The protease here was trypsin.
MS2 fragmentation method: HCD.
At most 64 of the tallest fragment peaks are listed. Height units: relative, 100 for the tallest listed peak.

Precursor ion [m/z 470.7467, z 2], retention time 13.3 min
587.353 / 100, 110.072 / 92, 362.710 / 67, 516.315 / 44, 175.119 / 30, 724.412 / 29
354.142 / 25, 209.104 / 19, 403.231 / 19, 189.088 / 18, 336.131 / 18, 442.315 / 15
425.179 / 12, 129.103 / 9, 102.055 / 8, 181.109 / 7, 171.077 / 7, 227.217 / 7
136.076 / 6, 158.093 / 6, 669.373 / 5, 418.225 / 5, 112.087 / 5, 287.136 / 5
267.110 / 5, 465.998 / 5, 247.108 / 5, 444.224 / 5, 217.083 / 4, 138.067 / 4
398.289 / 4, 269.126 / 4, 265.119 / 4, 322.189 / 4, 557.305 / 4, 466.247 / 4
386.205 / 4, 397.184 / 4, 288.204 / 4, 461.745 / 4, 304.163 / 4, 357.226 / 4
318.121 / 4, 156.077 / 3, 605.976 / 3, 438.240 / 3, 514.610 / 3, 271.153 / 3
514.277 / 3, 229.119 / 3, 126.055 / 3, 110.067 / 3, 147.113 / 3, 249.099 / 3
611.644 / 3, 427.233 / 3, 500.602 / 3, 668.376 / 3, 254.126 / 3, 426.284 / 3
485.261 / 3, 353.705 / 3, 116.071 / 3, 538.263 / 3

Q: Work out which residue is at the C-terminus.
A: Arginine, R.

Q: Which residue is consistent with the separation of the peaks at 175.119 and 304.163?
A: The interval measures 129.044 and matches glutamate (E), residue mass 129.043.

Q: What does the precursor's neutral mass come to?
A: Computed: 939.479 Da. Method: (m/z − 1.00728) × 2.

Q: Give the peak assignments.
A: y1 (175.12) | y2 (304.16) | y3 (403.23) | y4 (516.32) | y5 (587.35) | y6 (724.41) | y6²⁺ (362.71) | y7²⁺ (427.23) | b2 (217.08) | b3 (354.14) | b4 (425.18) | b5 (538.26) | y1-NH3 (158.09) | y2-NH3 (287.14) | y3-NH3 (386.21) | y6-H2O²⁺ (353.71) | y7-H2O²⁺ (418.23) | b3-H2O (336.13) | a2 (189.09) | a4 (397.18) | prec-H2O²⁺ (461.75) | int. HA-CO (181.11) | int. HA (209.10) | int. VE (229.12) | int. EH-H2O (249.10) | int. EH (267.11) | int. HAI (322.19) | immonium E (102.06) | immonium H (110.07) | immonium R-NH3 (112.09)

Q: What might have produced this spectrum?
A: SEHAIVER
Probability: 0.99
Runners-up: none in contention

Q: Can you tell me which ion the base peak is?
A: The peak at m/z 587.353 is assigned to y5, which represents the last 5 residues (AIVER), charge 1+.

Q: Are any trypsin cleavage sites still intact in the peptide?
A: None were missed.

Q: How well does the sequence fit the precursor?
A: The computed m/z is 470.7460; the error is therefore +1.5 ppm.

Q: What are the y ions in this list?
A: y1, y2, y3, y4, y5, y6 and y7.